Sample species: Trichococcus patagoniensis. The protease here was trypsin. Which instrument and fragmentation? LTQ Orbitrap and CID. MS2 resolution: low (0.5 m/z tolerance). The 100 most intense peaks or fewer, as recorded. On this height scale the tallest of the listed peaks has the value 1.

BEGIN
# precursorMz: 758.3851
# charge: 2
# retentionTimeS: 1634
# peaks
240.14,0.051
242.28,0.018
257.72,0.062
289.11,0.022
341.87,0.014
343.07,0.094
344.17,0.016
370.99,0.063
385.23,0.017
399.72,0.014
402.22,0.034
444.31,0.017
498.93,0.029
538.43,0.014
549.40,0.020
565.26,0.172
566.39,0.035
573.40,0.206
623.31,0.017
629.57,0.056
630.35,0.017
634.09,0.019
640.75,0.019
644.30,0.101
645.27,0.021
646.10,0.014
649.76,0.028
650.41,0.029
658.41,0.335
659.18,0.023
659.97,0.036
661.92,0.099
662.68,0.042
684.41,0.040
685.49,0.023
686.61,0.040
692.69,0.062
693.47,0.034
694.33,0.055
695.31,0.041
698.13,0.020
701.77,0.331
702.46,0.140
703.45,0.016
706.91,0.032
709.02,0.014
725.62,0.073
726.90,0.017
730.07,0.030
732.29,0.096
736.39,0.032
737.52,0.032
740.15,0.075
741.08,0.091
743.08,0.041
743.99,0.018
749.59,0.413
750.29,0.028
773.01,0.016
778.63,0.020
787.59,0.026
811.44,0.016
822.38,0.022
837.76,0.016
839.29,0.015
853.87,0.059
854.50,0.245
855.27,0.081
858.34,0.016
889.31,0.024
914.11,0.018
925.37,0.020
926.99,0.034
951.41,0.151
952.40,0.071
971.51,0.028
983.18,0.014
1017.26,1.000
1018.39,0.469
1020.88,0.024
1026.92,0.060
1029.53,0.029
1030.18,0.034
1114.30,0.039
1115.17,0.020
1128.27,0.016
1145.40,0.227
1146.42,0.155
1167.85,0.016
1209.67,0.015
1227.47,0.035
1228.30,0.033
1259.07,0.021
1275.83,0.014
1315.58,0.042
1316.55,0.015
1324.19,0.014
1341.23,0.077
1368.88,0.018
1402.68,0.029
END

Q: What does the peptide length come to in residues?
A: Length: 12 residues.

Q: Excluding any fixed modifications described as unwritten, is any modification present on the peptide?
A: Yes. To be listed: carbamidomethylation on C7.

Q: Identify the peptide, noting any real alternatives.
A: ISGLKYC[+57.0215]EYLNR
Probability correct: 99%

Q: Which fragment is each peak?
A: b3-H2O at 240.14; y2 at 289.11; a4 at 343.07; b4 at 370.99; y3 at 402.22; y4 at 565.26; y4 13C at 566.39; y8²⁺ at 573.40; b6-H2O at 644.30; y10²⁺ at 658.41; y5 at 694.33; y11²⁺ at 701.77; precursor-H2O²⁺ at 749.59; b7 at 822.38; y6 at 854.50; b8 at 951.41; b8 13C at 952.40; y7 at 1017.26; y7 13C at 1018.39; b9 at 1114.30; b9 13C at 1115.17; y8 at 1145.40; y8 13C at 1146.42; b10 at 1227.47; b10 13C at 1228.30; y10 at 1315.58; y10 13C at 1316.55; y11 at 1402.68